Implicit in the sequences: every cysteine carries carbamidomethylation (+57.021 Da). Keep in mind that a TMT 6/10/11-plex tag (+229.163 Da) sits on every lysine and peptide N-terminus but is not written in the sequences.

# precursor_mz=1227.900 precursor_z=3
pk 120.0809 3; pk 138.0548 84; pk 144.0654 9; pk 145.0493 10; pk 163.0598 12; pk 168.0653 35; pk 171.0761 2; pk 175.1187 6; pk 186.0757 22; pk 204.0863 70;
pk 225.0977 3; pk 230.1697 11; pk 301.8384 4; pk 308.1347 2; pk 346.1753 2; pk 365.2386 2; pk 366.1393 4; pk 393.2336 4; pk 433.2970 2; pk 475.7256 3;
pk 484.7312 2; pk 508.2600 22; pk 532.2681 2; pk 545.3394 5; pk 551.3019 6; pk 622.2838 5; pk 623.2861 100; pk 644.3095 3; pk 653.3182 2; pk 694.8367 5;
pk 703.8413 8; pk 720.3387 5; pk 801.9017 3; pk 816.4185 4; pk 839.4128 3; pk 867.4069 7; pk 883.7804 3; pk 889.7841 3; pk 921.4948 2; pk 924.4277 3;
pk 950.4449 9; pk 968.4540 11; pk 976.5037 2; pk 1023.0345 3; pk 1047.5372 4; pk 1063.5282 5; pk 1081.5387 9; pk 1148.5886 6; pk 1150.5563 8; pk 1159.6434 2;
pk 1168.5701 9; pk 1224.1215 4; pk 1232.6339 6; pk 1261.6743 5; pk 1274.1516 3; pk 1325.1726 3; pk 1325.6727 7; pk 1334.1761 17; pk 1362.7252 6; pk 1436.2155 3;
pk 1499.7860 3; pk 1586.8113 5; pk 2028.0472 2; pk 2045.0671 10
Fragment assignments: imm F at 120.0809; ox HexNAc fragment at 138.0548; ox HexNAc fragment at 144.0654; ox HexNAc-2H2O at 168.0653; y1 at 175.1187; ox HexNAc-H2O at 186.0757; ox HexNAc at 204.0863; SH internal at 225.0977; whole tag at 230.1697; PFT internal at 346.1753; a1 at 365.2386; ox HexHexNAc at 366.1393; b1 at 393.2336; b2 at 508.2600; y5 at 545.3394; b3 at 623.2861; b9-H2O++ at 644.3095; b9++ at 653.3182; b10-H2O++ at 694.8367; b10++ at 703.8413; b4 at 720.3387; b12-H2O++ at 801.9017; a5 at 839.4128; b5 at 867.4069; Y1+++ at 889.7841; y17++ at 921.4948; b6-H2O at 950.4449; b6 at 968.4540; b7-H2O at 1063.5282; b7 at 1081.5387; b8-H2O at 1150.5563; y11 at 1159.6434; b8 at 1168.5701; Y0++ at 1232.6339; Y1++ at 1334.1761
Top hit: YDDPFTISHTLTANN(HexNAc2Hex5)GTVLR selected as M+1 (probable)
PTMs: an N-glycan of composition HexNAc2Hex5 on N15; Chemical formula: C152[13C]4H247N30[15N]O70; Monoisotopic mass: 3679.6826 Da; Explained intensity: 80%; Bonds covered: 12 of 19; Measured neutral mass: 3680.678 Da (M+1 peak); Residues whose order the peaks leave open: L11-N15, G16-L19

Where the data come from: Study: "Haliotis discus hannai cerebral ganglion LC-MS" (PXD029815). Sample source (organism): Haliotis discus hannai. Sample details: run type: fraction series; material: cerebral ganglion; time of day: 00:00 (group D) and 12:00 (group L) mixed in TMT set. The digest was prepared with trypsin. MS2 spectra: HCD, acquired on LTQ FT.